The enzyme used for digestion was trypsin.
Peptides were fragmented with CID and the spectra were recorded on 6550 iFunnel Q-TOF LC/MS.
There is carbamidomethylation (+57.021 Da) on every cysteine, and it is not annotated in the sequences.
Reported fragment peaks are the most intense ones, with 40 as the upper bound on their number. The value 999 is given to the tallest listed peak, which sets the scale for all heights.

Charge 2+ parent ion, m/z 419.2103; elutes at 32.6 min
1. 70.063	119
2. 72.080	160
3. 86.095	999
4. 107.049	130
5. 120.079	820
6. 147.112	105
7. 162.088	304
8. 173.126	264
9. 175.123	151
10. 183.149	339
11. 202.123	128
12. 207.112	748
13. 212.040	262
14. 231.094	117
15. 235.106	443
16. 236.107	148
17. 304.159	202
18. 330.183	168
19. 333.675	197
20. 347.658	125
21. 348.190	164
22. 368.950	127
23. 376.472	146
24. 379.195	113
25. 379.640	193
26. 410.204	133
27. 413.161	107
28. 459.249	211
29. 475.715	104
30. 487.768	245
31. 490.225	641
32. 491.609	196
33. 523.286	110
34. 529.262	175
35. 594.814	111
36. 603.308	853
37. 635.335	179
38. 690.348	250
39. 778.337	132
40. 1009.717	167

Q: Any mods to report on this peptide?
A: None.

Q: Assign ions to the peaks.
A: 86.095 immonium L/I | 120.079 immonium F | 207.112 a2 | 235.106 b2 | 304.159 y2 | 330.183 b3-H2O | 348.190 b3 | 410.204 prec-H2O^2+ | 490.225 y4 | 603.308 y5 | 690.348 y6

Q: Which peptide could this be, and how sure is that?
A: FSLGEER
Est. probability: 90%

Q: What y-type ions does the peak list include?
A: y2, y4, y5 and y6.

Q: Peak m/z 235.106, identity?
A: The signal at m/z 235.106 corresponds to b2, namely the first 2 residues (FS), charge 1+.